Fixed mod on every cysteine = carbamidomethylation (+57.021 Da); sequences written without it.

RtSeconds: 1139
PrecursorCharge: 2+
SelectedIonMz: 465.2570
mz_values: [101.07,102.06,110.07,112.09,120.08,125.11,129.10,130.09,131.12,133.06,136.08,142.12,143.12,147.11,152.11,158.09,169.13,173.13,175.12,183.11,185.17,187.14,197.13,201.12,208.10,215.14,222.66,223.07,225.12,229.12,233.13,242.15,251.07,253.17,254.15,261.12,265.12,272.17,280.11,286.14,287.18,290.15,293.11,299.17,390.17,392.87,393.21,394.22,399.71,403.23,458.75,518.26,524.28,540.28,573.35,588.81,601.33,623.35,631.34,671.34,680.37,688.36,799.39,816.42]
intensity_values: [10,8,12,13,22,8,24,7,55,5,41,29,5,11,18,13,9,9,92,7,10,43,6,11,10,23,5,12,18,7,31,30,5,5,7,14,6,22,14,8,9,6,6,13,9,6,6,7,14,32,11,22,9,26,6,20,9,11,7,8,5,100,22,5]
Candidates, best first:
#1 LQGIDLDR, probability 99%
Mods: none | Molecular formula: C39H68N12O14 | Theoretical neutral mass: 928.4978 Da | Precursor error: +1.8 ppm | Share of listed intensity explained: 39% | Cleavages seen: 7 of 7 | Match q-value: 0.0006 | Source protein: DNA repair protein RAD50 (RAD50, Q92878) | Organism: Homo sapiens | Neutral mass: 928.499 Da | Residues the ladder does not order: none
Fragment assignments:
imm Q: 101.07
imm R-NH3: 112.09
y1-NH3: 158.09
y1: 175.12
b2-NH3: 225.12
b2: 242.15
internal GID: 286.14
y2: 290.15
b3: 299.17
y7-H2O++: 399.71
y3: 403.23
y4: 518.26
y5: 631.34
y6-NH3: 671.34
y6: 688.36
y7-NH3: 799.39
y7: 816.42

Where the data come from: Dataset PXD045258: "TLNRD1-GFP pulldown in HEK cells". The analysed material came from Homo sapiens. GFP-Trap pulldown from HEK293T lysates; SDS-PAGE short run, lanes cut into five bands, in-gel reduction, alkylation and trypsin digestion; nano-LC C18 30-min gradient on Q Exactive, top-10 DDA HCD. The sample: strain: HEK293T; material: cell lysate; genotype: transient expression of GFP-TLNRD1; treatment: GFP-TLNRD1 bait; medium: DMEM with 10% fetal bovine serum; extract: GFP-Trap pulldown. Proteolytic enzyme: trypsin. The instrument was Orbitrap Fusion Lumos, and the fragmentation method was HCD.